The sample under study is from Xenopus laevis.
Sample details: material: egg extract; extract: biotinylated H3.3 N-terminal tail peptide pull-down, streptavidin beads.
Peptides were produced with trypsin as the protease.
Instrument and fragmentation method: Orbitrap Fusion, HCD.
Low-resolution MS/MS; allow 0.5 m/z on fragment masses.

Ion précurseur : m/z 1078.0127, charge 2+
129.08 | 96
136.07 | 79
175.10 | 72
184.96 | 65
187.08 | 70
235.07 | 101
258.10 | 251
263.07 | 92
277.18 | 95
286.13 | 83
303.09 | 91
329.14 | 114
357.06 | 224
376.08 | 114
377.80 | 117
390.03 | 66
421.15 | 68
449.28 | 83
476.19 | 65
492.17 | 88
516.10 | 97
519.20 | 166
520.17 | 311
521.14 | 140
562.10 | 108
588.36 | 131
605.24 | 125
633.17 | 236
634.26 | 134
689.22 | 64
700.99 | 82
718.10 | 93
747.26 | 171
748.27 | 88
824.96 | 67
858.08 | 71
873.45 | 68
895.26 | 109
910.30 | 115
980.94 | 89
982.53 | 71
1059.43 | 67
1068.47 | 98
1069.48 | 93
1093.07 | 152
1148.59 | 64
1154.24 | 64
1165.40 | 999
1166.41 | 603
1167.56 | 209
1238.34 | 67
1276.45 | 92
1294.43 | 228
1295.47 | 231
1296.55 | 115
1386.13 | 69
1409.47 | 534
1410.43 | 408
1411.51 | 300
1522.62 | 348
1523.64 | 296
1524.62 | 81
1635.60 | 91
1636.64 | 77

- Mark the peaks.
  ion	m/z
y1	175.10
y2	303.09
y4	519.20
y6	747.26
y7	910.30
y9	1068.47
y10	1165.40
y11	1294.43
y12	1409.47
y13	1522.62
y14	1635.60
b3	258.10
b4	357.06
b5	520.17
b6	633.17
b15	1636.64
y2-NH3	286.13
y11-H2O	1276.45
a4	329.14
a5	492.17
a6	605.24
a10	1059.43
Y immonium	136.07
b5+i	521.14
y6+i	748.27
y10+i	1166.41
y11+i	1295.47
y12+i	1410.43
y13+i	1523.64

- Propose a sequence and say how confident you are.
  AADVYLIDEPSAYLDSEQR - 0.99

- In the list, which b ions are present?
  b3, b4, b5, b6 and b15.

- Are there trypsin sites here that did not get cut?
  Missed sites: 0.

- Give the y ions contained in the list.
  y1, y2, y4, y6, y7, y9, y10, y11, y12, y13 and y14.